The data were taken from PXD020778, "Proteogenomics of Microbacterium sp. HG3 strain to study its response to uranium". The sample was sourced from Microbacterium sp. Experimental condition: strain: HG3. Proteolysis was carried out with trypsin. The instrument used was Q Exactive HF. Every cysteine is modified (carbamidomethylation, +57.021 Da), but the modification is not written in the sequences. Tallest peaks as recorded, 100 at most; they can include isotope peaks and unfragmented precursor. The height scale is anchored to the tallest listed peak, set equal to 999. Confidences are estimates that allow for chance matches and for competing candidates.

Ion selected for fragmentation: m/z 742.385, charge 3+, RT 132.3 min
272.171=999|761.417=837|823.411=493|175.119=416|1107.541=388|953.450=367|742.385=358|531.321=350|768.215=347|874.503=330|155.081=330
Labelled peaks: 175.119: y1, 531.321: y5, 761.417: y7, 874.503: y8, 953.450: b8, 1107.541: b10, 742.385: p^3+, 155.081: internal PG
Ranked matches:
  [-17.0265]-QLLFEHAMPGMLLETVSGIR: fairly confident, 90%
PTMs: cyclisation to pyroglutamate on the N-terminus
Elemental formula: C100H161N25O28S2
Intensity explained: 65%
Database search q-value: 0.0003